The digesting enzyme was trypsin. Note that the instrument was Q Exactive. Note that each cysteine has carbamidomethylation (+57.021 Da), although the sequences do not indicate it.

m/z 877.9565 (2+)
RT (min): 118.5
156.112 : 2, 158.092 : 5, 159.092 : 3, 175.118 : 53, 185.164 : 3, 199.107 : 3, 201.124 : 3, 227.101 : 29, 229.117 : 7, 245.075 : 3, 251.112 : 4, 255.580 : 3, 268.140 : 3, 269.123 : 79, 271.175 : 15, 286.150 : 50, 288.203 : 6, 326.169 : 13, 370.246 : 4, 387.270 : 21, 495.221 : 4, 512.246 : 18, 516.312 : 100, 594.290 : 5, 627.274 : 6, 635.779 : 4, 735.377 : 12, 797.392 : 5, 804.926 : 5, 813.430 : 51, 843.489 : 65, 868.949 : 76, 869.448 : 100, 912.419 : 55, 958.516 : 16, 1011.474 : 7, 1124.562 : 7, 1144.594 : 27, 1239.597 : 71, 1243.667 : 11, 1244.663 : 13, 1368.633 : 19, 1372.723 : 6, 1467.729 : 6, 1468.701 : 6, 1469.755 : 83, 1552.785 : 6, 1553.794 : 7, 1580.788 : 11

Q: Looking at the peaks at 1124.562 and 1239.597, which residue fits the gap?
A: The gap equals 115.035 and corresponds to aspartate (D), which has a residue mass of 115.027.

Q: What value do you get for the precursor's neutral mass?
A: The neutral mass is 1753.898 Da, from (m/z − 1.00728) × 2.

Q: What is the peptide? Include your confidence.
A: ERPEVWDVLDEVIR
Probability correct: 0.99
Other possibilities: n/a

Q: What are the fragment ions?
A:
ion	m/z
y1-NH3	158.09
imm. W	159.09
y1	175.12
int PE-CO	199.11
int EV-CO	201.12
int PE	227.10
int EV	229.12
int DE	245.08
b2-H2O	268.14
b2-NH3	269.12
y2-NH3	271.18
b2	286.15
y2	288.20
int PEV	326.17
y3-NH3	370.25
y3	387.27
b4-NH3	495.22
b4	512.25
y4	516.31
b5-NH3	594.29
int PEVWD	627.27
y12 2+	735.38
b6	797.39
y13-NH3 2+	804.93
y13 2+	813.43
y7	843.49
prec-H2O 2+	868.95
prec-NH3 2+	869.45
b7	912.42
y8	958.52
b8	1011.47
b9	1124.56
y9	1144.59
b10	1239.60
y10	1243.67
y10 13C	1244.66
b11	1368.63
y11	1372.72
y12	1469.76
a13	1552.79
a13 13C	1553.79
b13	1580.79